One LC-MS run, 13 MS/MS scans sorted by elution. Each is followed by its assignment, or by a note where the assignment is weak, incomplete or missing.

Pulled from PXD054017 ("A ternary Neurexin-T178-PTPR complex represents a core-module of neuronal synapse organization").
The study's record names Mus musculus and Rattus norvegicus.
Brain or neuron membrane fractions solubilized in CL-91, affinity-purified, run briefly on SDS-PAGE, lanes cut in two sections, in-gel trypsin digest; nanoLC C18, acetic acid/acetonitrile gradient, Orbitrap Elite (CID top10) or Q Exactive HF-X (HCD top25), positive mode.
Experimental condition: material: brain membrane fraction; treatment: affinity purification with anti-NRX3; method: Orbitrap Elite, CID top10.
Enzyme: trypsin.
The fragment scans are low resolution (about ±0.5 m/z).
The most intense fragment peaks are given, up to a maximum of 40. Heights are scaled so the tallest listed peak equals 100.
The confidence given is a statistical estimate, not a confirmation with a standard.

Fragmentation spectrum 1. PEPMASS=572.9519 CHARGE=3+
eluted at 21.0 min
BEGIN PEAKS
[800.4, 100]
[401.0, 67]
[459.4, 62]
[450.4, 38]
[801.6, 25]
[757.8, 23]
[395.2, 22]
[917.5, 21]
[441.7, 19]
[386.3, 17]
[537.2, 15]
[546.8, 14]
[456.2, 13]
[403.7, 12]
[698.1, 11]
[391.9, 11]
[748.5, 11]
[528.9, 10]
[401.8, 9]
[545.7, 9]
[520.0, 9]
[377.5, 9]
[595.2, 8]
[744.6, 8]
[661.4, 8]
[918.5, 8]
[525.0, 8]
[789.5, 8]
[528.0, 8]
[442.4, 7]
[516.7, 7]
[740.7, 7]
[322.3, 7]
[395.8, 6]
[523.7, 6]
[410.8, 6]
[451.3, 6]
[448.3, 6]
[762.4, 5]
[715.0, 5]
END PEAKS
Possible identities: {"GHQPPGSQQPNTNAVGK": "90%"}
Chemical formula: C71H113N25O25 | Calculated mass: 1715.8339 Da | Bonds covered: 5 of 16 | Residues whose order the peaks leave open: G1-Q3, P4-S7, P10-V15, G16-K17
Fragment annotation: b8-H2O²⁺ at 386.3; y8-H2O²⁺ at 391.9; b8²⁺ at 395.2; y8²⁺ at 401.0; b9-H2O²⁺ at 450.4; b9²⁺ at 459.4; y10-H2O²⁺ at 520.0; y10²⁺ at 528.9; b7 at 661.4; y14²⁺ at 698.1; b15-H2O²⁺ at 748.5; b15²⁺ at 757.8; b8 at 789.5; y8 at 800.4; y8 isotope at 801.6; b9 at 917.5; b9 isotope at 918.5

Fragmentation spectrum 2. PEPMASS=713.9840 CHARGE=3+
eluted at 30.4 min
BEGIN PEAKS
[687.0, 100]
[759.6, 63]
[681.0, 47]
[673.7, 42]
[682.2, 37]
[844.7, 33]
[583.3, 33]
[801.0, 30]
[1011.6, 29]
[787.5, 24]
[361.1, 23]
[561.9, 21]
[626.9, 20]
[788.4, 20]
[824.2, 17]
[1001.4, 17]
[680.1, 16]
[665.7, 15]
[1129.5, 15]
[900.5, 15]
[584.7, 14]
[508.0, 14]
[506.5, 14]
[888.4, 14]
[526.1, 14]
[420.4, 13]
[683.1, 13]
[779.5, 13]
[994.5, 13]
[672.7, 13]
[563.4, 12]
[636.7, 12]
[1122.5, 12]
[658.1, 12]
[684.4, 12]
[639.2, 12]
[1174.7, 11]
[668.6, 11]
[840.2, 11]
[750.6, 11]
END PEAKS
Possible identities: {"(-17.03)-QGGYSM(+15.99)HQLQGNKEYGSEK": "90%"}
Chemical formula: C90H134N26O33S | Calculated mass: 2138.9327 Da | Bonds covered: 7 of 18 | Residues whose order the peaks leave open: Q1-G2, Y4-M6, H7-Q8, G11-E14, Y15-K19
Fragment annotation: a4 at 361.1; y9²⁺ at 506.5; y5 at 583.3; y15³⁺ or b11-H2O²⁺ at 584.7; y11²⁺ at 626.9; y16³⁺ at 639.2; y17³⁺ at 658.1; y13²⁺ at 759.6; b14²⁺ at 779.5; b8 at 888.4; y9-NH3 at 994.5; b9 at 1001.4; y9 at 1011.6; b10 at 1129.5

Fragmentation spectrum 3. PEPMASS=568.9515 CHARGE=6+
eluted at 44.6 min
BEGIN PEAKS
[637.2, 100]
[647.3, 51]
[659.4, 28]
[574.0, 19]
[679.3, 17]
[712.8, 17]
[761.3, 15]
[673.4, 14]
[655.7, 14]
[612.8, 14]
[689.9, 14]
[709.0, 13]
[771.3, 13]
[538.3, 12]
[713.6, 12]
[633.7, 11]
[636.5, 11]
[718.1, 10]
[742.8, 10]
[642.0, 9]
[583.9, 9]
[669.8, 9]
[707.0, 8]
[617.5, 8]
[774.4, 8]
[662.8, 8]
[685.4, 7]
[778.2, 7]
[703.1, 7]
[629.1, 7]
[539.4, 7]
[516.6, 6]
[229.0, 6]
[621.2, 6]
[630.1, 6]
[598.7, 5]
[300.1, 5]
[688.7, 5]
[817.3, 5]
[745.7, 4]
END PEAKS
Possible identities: {"VEVNVIHTANPVEHANHMAAQPQFVHPEHR": "90%"}
Chemical formula: C149H226N48O43S | Calculated mass: 3407.6694 Da | Bonds covered: 7 of 29 | Residues whose order the peaks leave open: V1-E2, V3-N10, P11-E13, H14-M18, A20-Q21, P22-H26, P27-R30
Fragment annotation: b2 at 229.0; a3 at 300.1; y4 at 538.3; y9²⁺ at 574.0; b6-H2O at 636.5; b12²⁺ or b6-NH3 at 637.2; y17³⁺ at 669.8; y11²⁺ at 673.4; y12²⁺ at 709.0; y18³⁺ or b20³⁺ at 712.8; y20³⁺ at 778.2

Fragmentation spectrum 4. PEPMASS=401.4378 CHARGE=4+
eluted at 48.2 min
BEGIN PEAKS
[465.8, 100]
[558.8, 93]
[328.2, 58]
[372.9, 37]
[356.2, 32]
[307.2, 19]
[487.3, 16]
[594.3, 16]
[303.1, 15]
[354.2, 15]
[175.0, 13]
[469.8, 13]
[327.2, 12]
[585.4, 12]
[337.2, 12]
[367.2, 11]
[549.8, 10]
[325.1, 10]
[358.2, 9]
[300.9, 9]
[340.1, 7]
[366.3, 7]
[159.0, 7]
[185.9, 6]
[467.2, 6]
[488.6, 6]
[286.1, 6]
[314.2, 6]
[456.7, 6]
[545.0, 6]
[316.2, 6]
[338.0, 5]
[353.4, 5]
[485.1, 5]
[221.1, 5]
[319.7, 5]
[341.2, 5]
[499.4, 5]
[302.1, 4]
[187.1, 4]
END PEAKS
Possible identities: {"ANDGEWYHVDIQR": "99%"}
Chemical formula: C70H99N21O23 | Calculated mass: 1601.7223 Da | Bonds covered: 8 of 12 | Residues whose order the peaks leave open: A1-N2, Y7-D10
Fragment annotation: imm W at 159.0; y1 at 175.0; b2 at 185.9; y2-NH3 at 286.1; b3 at 300.9; y2 at 303.1; b6-H2O²⁺ at 328.2; b6²⁺ at 337.2; b4-H2O at 340.1; b4 at 358.2; y8³⁺ at 372.9; y7²⁺ at 465.8; b8²⁺ or b5 at 487.3; y8-H2O²⁺ at 549.8; y8²⁺ at 558.8; b10-H2O²⁺ at 585.4; b10²⁺ at 594.3

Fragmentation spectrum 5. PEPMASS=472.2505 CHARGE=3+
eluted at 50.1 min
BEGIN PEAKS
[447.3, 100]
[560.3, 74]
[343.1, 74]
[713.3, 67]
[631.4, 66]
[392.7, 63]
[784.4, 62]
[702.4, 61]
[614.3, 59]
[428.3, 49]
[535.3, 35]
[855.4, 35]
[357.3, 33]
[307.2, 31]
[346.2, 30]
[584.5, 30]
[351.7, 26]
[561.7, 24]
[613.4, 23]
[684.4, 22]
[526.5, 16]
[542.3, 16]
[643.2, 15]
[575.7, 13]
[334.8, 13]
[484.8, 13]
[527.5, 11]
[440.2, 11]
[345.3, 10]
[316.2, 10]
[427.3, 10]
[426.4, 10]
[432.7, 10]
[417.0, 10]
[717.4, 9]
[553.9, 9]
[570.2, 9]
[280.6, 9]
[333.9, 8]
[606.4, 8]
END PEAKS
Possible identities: {"(-17.03)-QMKNEVAALTAAGK": "99%"}
Chemical formula: C60H103N17O20S | Calculated mass: 1413.7286 Da | Bonds covered: 7 of 13 | Residues whose order the peaks leave open: Q1-E5, G13-K14
Fragment annotation: y7²⁺ at 316.2; y4 at 346.2; y8²⁺ at 351.7; b6²⁺ at 357.3; b7²⁺ at 392.7; b8²⁺ at 428.3; y5 at 447.3; b9²⁺ at 484.8; b10-H2O²⁺ at 526.5; b10²⁺ at 535.3; y6-H2O at 542.3; y6 at 560.3; b12²⁺ at 606.4; b5 at 614.3; y7 at 631.4; y8-H2O at 684.4; y8 at 702.4; b6 at 713.3; b7 at 784.4; b8 at 855.4

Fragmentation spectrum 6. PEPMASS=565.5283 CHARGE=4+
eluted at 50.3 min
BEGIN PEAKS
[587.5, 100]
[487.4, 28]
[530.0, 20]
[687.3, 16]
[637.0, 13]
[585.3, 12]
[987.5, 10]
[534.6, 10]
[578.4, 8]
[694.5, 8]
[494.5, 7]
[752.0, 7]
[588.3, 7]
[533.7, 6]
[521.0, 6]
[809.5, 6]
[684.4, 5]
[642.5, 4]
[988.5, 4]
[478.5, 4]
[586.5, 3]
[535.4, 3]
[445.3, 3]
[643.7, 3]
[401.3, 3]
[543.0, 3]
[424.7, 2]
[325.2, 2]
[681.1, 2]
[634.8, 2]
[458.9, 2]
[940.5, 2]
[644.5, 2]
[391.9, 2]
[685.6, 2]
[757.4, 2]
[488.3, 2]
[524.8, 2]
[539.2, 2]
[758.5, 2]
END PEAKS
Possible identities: {"SLKLTVDDDVAEGTMVGDHTR": "99%"}
Chemical formula: C93H155N27O36S | Calculated mass: 2258.0849 Da | Bonds covered: 10 of 20 | Residues whose order the peaks leave open: S1-L2, K3-V6, A11-E12, T14-M15, G17-R21
Fragment annotation: y8²⁺ at 458.9; y9²⁺ at 487.4; b9²⁺ at 494.5; y11-H2O²⁺ at 578.4; y5 at 585.3; y5 isotope at 586.5; y11²⁺ at 587.5; y12²⁺ at 637.0; b6 at 642.5; y6 at 684.4; y19³⁺ at 687.3; y13²⁺ at 694.5; y14²⁺ at 752.0; b7 at 757.4; y15²⁺ at 809.5; b9 at 987.5; b9 isotope at 988.5

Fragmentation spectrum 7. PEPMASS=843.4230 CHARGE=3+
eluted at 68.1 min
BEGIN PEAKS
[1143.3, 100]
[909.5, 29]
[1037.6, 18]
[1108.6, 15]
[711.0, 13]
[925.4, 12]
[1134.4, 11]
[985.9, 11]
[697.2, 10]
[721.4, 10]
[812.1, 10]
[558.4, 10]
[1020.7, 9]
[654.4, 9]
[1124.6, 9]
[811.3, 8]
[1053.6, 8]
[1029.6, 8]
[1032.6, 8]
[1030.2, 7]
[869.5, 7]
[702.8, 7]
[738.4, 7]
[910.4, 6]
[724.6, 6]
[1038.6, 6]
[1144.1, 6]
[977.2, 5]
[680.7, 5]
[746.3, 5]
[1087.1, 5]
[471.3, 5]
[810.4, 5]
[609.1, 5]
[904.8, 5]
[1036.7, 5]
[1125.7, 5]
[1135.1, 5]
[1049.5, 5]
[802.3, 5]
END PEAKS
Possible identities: {"NLDLKGDLYM(+15.99)AGLAQGMYSNLPK": "98%"}
Chemical formula: C111H178N28O35S2 | Calculated mass: 2527.2451 Da | Bonds covered: 10 of 22 | Residues whose order the peaks leave open: N1-L8, M10-G12, G16-M17, N20-L21, P22-K23
Fragment annotation: y4 at 471.3; y5 at 558.4; b12²⁺ at 654.4; b13²⁺ at 711.0; y6 at 721.4; b7-H2O at 738.4; b14²⁺ at 746.3; b15²⁺ at 810.4; b8 at 869.5; y8 at 909.5; y8 isotope at 910.4; b18²⁺ at 985.9; b19-H2O²⁺ at 1020.7; b19²⁺ at 1029.6; b9 at 1032.6; y9 at 1037.6; y9 isotope at 1038.6; y10 at 1108.6; b21²⁺ at 1143.3

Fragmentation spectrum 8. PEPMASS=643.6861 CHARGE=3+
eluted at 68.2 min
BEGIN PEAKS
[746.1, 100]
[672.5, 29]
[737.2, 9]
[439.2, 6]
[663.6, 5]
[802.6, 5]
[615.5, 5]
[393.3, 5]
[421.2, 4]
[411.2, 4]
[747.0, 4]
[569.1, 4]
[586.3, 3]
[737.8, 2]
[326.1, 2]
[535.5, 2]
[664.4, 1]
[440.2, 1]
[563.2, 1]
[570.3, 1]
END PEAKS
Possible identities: {"(-17.03)-QLTIFNTQAQIAIGGKDK": "60%"}
Fragment annotation: b3 at 326.1; b4-H2O at 421.2; b4 at 439.2; b4 isotope at 440.2; y15³⁺ at 535.5; b5 at 586.3; y12²⁺ at 615.5; y13²⁺ at 672.5; y14-H2O²⁺ at 737.2; y14²⁺ at 746.1; y15²⁺ at 802.6

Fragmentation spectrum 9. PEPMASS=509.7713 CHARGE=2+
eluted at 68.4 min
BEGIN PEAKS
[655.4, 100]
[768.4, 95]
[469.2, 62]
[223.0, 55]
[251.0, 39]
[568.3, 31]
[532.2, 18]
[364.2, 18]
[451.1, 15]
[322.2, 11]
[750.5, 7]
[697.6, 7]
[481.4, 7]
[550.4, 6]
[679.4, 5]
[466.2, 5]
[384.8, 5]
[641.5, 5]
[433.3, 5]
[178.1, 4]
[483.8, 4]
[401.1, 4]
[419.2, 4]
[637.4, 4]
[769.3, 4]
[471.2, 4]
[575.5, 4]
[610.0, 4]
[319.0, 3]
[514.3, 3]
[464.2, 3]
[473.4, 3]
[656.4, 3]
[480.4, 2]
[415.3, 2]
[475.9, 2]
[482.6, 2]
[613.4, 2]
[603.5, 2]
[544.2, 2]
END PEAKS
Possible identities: {"SYLSVFFR": "99%"}
Chemical formula: C50H71N11O12 | Calculated mass: 1017.5284 Da | Bonds covered: 5 of 7 | Residues whose order the peaks leave open: S1-Y2, F7-R8
Fragment annotation: a2 at 223.0; b2 at 251.0; y2 at 322.2; b3 at 364.2; y6²⁺ at 384.8; b4-H2O at 433.3; b4 or y3-H2O at 451.1; y3 at 469.2; b5-H2O at 532.2; y4 at 568.3; y5-H2O at 637.4; y5 at 655.4; y5 isotope at 656.4; b6-H2O at 679.4; y6-H2O at 750.5; y6 at 768.4; y6 isotope at 769.3

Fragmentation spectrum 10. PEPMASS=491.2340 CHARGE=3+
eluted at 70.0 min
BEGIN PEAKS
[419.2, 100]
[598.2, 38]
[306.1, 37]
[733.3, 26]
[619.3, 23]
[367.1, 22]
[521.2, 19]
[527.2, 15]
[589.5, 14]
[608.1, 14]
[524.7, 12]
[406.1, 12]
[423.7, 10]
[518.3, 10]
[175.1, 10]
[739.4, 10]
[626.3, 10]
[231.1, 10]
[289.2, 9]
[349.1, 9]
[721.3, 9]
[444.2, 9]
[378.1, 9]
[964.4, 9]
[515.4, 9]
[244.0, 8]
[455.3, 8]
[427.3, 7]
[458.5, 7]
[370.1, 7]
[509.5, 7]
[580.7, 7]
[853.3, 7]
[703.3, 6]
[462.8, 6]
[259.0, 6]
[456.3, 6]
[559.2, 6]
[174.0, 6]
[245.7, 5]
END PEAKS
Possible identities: {"EFFDSLNEAIMR": "99%"}
Chemical formula: C65H98N16O21S | Calculated mass: 1470.6813 Da | Bonds covered: 9 of 11 | Residues whose order the peaks leave open: E1-F2, D4-S5
Fragment annotation: y1 at 175.1; y4²⁺ at 245.7; b2-H2O at 259.0; y2-NH3 at 289.2; y2 at 306.1; y6²⁺ at 367.1; b6²⁺ at 370.1; b3-H2O at 406.1; y3 at 419.2; y7²⁺ at 423.7; b7²⁺ at 427.3; b9-H2O²⁺ at 518.3; b4-H2O at 521.2; y9²⁺ at 524.7; b9²⁺ at 527.2; y10-H2O²⁺ at 589.5; y10²⁺ at 598.2; b5-H2O at 608.1; y5 at 619.3; b5 at 626.3; b6-H2O at 721.3; y6 at 733.3; b6 at 739.4; b7 at 853.3; b8-H2O at 964.4

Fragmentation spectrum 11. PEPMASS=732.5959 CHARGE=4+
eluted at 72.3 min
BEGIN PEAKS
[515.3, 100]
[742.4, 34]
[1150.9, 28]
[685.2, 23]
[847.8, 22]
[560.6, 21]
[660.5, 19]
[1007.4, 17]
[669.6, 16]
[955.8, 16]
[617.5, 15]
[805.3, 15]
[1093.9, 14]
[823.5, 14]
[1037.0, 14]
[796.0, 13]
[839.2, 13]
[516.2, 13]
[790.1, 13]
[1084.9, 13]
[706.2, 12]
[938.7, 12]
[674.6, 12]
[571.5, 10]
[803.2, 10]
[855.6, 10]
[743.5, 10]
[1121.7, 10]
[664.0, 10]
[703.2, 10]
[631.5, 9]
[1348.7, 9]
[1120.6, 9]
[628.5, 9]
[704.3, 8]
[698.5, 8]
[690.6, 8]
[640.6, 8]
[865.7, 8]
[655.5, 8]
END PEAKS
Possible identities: {"TPFTASGESEILDLEGDM(+15.99)YLGGLPENR": "90%"}
Chemical formula: C126H195N31O47S | Calculated mass: 2926.3542 Da | Bonds covered: 11 of 26 | Residues whose order the peaks leave open: T1-E10, L14-E15, G16-M18, P24-R27
Fragment annotation: y4 at 515.3; y4 isotope at 516.2; y5 at 628.5; y6 at 685.2; y7 at 742.4; y7 isotope at 743.5; b15²⁺ at 796.0; y15²⁺ at 847.8; y8 at 855.6; b18²⁺ at 955.8; b10 at 1007.4; b19²⁺ at 1037.0; b20²⁺ at 1093.9; b11 at 1120.6; b22²⁺ at 1150.9; b13 at 1348.7

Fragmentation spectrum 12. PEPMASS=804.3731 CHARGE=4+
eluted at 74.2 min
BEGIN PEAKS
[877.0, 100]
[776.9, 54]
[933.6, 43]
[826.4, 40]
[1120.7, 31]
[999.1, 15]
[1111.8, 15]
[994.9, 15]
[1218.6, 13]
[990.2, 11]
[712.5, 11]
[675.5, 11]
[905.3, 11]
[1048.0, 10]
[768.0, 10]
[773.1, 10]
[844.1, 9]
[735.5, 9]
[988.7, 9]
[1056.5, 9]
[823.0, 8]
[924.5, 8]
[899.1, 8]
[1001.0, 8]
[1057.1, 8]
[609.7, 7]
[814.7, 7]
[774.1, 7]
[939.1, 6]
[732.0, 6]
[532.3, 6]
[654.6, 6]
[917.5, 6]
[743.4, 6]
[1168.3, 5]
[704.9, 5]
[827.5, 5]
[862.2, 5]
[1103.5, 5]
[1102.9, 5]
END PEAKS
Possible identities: {"TLDATMQTLQDMLTVEDFDVSDAFQHSR": "90%"}
Chemical formula: C136H212N36O50S2 | Calculated mass: 3213.4594 Da | Bonds covered: 11 of 27 | Residues whose order the peaks leave open: T1-L2, D3-T5, M6-T8, D17-R28
Fragment annotation: b12²⁺ at 675.5; y18³⁺ at 704.9; y12²⁺ at 712.5; b7-H2O at 743.4; y13²⁺ at 776.9; b15-H2O²⁺ at 823.0; y14²⁺ at 826.4; b8 at 862.2; y15²⁺ at 877.0; y23³⁺ at 905.3; y16-H2O²⁺ at 924.5; y16²⁺ at 933.6; y17-H2O²⁺ at 990.2; y17²⁺ at 999.1; y26³⁺ at 1001.0; y18²⁺ at 1056.5; b10 at 1103.5; y19²⁺ at 1120.7; b11 at 1218.6

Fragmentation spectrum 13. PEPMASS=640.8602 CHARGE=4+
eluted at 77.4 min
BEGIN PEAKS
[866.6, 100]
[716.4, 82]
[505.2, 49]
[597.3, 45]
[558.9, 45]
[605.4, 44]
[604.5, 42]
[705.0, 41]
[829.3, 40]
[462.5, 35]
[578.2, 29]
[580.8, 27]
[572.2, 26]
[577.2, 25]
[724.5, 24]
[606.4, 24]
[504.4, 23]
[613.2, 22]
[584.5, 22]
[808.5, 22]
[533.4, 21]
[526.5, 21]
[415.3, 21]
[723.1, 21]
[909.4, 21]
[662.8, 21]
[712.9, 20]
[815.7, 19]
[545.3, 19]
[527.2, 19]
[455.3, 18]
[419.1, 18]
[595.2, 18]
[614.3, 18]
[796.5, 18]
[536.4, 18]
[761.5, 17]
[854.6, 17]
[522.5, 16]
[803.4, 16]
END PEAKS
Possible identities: {"MLQMLVLPLIISSLVTGM(+15.99)AALDSK": "90%"}
Chemical formula: C114H202N26O33S3 | Calculated mass: 2559.4090 Da | Bonds covered: 10 of 23 | Residues whose order the peaks leave open: M1-M4, L5-V6, P8-L9, I11-V15, G17-M18, L21-K24
Fragment annotation: y4 at 462.5; b4 at 504.4; y5 at 533.4; y6 at 604.5; y14²⁺ at 705.0; b6 at 716.4; y15²⁺ at 761.5; y8 at 808.5; b7 at 829.3; y17²⁺ at 866.6; y9 at 909.4